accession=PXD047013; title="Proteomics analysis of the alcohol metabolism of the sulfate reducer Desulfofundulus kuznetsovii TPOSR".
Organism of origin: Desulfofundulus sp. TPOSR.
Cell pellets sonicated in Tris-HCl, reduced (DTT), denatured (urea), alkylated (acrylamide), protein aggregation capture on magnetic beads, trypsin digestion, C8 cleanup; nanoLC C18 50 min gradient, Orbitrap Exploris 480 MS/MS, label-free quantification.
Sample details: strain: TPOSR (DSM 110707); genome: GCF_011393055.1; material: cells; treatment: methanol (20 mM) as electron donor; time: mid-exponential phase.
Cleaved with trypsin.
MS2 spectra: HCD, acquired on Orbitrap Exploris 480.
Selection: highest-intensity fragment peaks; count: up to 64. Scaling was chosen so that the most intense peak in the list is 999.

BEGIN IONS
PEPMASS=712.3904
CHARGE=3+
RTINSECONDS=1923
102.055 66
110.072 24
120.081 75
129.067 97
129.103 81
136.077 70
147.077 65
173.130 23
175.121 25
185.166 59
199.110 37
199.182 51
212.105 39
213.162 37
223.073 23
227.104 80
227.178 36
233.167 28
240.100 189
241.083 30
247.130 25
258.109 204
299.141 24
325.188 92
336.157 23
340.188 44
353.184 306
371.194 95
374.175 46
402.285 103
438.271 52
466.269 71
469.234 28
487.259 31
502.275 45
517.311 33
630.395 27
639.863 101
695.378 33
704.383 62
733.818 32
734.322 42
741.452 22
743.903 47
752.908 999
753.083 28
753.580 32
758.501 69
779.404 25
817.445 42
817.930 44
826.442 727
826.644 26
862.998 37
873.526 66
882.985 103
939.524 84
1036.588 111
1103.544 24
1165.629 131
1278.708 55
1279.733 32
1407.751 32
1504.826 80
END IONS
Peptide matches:
1. EQLIFPEIEYDKIDKVR (confidence 99%)
Formula: C98H155N23O30; Calculated mass: 2134.1310 Da; Error: +8.6 ppm; Share of listed intensity explained: 81%; Backbone bonds with an ion: 14 of 16; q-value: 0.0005; Protein: Large ribosomal subunit protein uL5 (rplE, A0A1M6G908); Residues whose order the peaks leave open: E1-Q2, K15-V16
Assignments:
175.121,y1
402.285,y3
517.311,y4
630.395,y5
758.501,y6
873.526,y7
1036.588,y8
1165.629,y9
1278.708,y10
639.863,y10 2+
1407.751,y11
704.383,y11 2+
1504.826,y12
752.908,y12 2+
826.442,y13 2+
882.985,y14 2+
939.524,y15 2+
258.109,b2
371.194,b3
741.452,y6-NH3
695.378,y11-H2O 2+
743.903,y12-H2O 2+
817.445,y13-H2O 2+
817.930,y13-NH3 2+
240.100,b2-H2O
241.083,b2-NH3
353.184,b3-H2O
466.269,b4-H2O
102.055,a1
199.110,internal PE-CO
199.182,internal LI-CO
227.104,internal PE
227.178,internal LI
340.188,internal PEI
374.175,internal FPE
469.234,internal PEIE
487.259,internal IFPE
120.081,imm. F
136.077,imm. Y